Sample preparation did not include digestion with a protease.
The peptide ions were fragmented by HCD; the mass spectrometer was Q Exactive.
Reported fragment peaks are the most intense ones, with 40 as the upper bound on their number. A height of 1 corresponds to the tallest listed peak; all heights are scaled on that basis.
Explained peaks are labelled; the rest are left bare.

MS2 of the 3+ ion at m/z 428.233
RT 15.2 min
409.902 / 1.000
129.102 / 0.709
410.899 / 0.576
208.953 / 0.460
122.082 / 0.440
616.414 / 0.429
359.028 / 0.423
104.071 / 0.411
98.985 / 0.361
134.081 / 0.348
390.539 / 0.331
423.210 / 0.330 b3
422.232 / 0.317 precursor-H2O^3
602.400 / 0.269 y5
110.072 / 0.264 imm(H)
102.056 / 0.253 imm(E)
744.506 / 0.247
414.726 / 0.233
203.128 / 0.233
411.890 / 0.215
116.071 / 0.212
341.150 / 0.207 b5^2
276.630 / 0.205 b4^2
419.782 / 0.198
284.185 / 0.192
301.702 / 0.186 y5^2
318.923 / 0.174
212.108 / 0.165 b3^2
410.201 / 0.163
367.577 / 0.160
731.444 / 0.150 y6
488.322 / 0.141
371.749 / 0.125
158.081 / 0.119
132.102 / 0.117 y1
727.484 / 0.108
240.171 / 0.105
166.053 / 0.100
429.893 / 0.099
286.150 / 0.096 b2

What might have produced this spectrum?
1) REHEESKRVL (0.99)